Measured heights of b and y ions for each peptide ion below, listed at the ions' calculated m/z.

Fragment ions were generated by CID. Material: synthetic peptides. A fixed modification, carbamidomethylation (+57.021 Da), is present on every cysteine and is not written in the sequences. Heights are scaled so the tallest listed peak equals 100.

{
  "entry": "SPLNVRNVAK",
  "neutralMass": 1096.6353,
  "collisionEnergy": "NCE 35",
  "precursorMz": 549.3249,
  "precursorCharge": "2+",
  "peaks": [[185.092, 5, "b2"], [218.150, 15, "y2"], [298.176, 10, "b3"], [317.218, 3, "y3"], [334.198, 2, "b6++"], [391.219, 9, "b7++"], [400.741, 7, "y7++"], [412.219, 9, "b4"], [431.261, 11, "y4"], [440.754, 23, "b8++"], [457.283, 32, "y8++"], [476.272, 22, "b9++"], [505.809, 52, "y9++"], [511.287, 9, "b5"], [587.362, 23, "y5"], [667.389, 10, "b6"], [686.431, 20, "y6"], [781.432, 12, "b7"], [800.474, 45, "y7"], [880.500, 55, "b8"], [913.558, 19, "y8"], [951.537, 100, "b9"]]
}

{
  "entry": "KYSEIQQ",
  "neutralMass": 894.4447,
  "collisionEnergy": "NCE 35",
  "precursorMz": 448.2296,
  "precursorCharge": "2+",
  "peaks": [[147.076, 30, "y1"], [275.135, 21, "y2"], [292.166, 9, "b2"], [375.195, 8, "b6++"], [379.198, 6, "b3"], [388.219, 13, "y3"], [508.240, 17, "b4"], [517.262, 4, "y4"], [604.294, 9, "y5"], [621.324, 49, "b5"], [749.383, 100, "b6"], [767.357, 1, "y6"]]
}

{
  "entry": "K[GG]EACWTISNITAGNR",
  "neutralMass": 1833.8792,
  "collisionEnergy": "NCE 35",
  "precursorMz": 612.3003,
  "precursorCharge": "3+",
  "peaks": [[175.119, 2, "y1"], [259.638, 1, "y5++"], [289.162, 3, "y2"], [316.180, 2, "y6++"], [346.183, 29, "y3"], [372.188, 5, "b2"], [373.201, 1, "y7++"], [395.171, 2, "b5++"], [416.717, 18, "y8++"], [417.220, 43, "y4"], [443.225, 4, "b3"], [445.695, 9, "b6++"], [473.259, 6, "y9++"], [502.237, 15, "b7++"], [518.268, 100, "y5"], [523.783, 6, "y10++"], [545.753, 14, "b8++"], [603.255, 35, "b4"], [631.352, 17, "y6"], [659.316, 63, "b10++"], [696.838, 8, "y12++"], [709.840, 26, "b11++"], [732.357, 2, "y13++"], [745.395, 50, "y7"], [773.870, 9, "b13++"], [789.335, 7, "b5"], [796.878, 7, "y14++"], [830.891, 11, "b14++"], [832.427, 24, "y8"], [890.383, 7, "b6"], [945.511, 4, "y9"], [1003.467, 7, "b7"], [1090.499, 3, "b8"], [1204.542, 1, "b9"]]
}

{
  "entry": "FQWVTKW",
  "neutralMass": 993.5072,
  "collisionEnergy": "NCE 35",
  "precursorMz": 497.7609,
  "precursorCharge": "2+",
  "peaks": [[205.097, 26, "y1"], [276.134, 50, "b2"], [333.192, 6, "y2"], [360.197, 1, "y5++"], [395.716, 3, "b6++"], [424.227, 5, "y6++"], [434.240, 13, "y3"], [462.214, 14, "b3"], [533.308, 19, "y4"], [561.282, 14, "b4"], [662.330, 11, "b5"], [719.388, 100, "y5"], [790.425, 44, "b6"]]
}

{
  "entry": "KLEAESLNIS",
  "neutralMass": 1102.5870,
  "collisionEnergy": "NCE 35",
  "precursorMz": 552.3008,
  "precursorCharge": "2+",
  "peaks": [[219.134, 4, "y2"], [333.177, 2, "y3"], [371.229, 3, "b3"], [442.266, 4, "b4"], [443.237, 11, "b8++"], [446.261, 2, "y4"], [499.779, 100, "b9++"], [533.293, 16, "y5"], [571.309, 10, "b5"], [658.341, 3, "b6"], [662.336, 2, "y6"], [733.373, 2, "y7"], [771.425, 6, "b7"], [862.415, 3, "y8"], [885.468, 34, "b8"], [975.499, 1, "y9"], [998.552, 4, "b9"]]
}

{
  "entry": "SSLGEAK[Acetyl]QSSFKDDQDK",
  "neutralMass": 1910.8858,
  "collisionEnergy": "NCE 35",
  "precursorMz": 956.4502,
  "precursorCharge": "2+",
  "peaks": [[345.177, 4, "b4"], [390.198, 22, "y3"], [422.214, 4, "b8++"], [474.219, 9, "b5"], [491.727, 14, "y8++"], [505.225, 37, "y4"], [509.246, 17, "b10++"], [535.243, 2, "y9++"], [545.257, 15, "b6"], [582.780, 6, "b11++"], [599.273, 18, "y10++"], [620.252, 48, "y5"], [646.828, 4, "b12++"], [684.326, 8, "y11++"], [715.362, 38, "b7"], [719.844, 95, "y12++"], [748.347, 50, "y6"], [784.365, 6, "y13++"], [812.876, 75, "y14++"], [825.884, 4, "b15++"], [843.421, 24, "b8"], [869.418, 92, "y15++"], [883.397, 22, "b16++"], [895.416, 41, "y7"], [930.453, 17, "b9"], [982.448, 59, "y8"], [1069.480, 100, "y9"], [1164.553, 8, "b11"], [1197.538, 54, "y10"], [1292.648, 14, "b12"], [1367.644, 40, "y11"], [1407.675, 62, "b13"], [1438.681, 23, "y12"], [1522.702, 100, "b14"], [1624.745, 8, "y14"], [1765.787, 24, "b16"]]
}

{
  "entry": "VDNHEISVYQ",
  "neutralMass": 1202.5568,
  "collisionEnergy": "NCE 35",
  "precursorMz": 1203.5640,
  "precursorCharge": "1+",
  "peaks": [[466.204, 3, "b4"], [496.240, 3, "y4"], [595.247, 20, "b5"], [609.324, 5, "y5"], [708.331, 40, "b6"], [738.367, 2, "y6"], [795.363, 15, "b7"], [875.426, 6, "y7"], [894.432, 64, "b8"], [989.469, 15, "y8"], [1057.495, 100, "b9"]]
}

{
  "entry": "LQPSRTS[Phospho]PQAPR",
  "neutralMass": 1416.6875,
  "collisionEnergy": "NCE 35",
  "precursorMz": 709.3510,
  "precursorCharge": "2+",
  "peaks": [[242.150, 3, "b2"], [272.172, 18, "y2"], [343.209, 8, "y3"], [471.267, 1, "y4"], [540.253, 27, "y9++"], [568.320, 100, "y5"], [582.336, 6, "b5"], [588.780, 69, "y10++"], [622.295, 3, "b11++"], [652.809, 1, "y11++"], [683.383, 9, "b6"], [735.319, 4, "y6"], [836.366, 3, "y7"], [850.382, 7, "b7"], [1075.493, 6, "b9"], [1079.499, 3, "y9"], [1146.530, 16, "b10"], [1176.552, 11, "y10"]]
}

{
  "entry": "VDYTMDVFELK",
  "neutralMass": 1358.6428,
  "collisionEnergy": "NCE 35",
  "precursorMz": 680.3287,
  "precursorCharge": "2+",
  "peaks": [[215.103, 16, "b2"], [260.197, 9, "y2"], [378.166, 16, "b3"], [389.239, 19, "y3"], [441.225, 4, "y7++"], [479.214, 26, "b4"], [491.749, 4, "y8++"], [536.308, 60, "y4"], [573.281, 79, "y9++"], [610.254, 26, "b5"], [630.794, 12, "y10++"], [635.376, 19, "y5"], [725.281, 9, "b6"], [750.403, 84, "y6"], [824.349, 21, "b7"], [881.444, 100, "y7"], [971.418, 19, "b8"], [982.491, 86, "y8"], [1100.460, 18, "b9"], [1145.555, 89, "y9"], [1213.545, 16, "b10"], [1260.582, 14, "y10"]]
}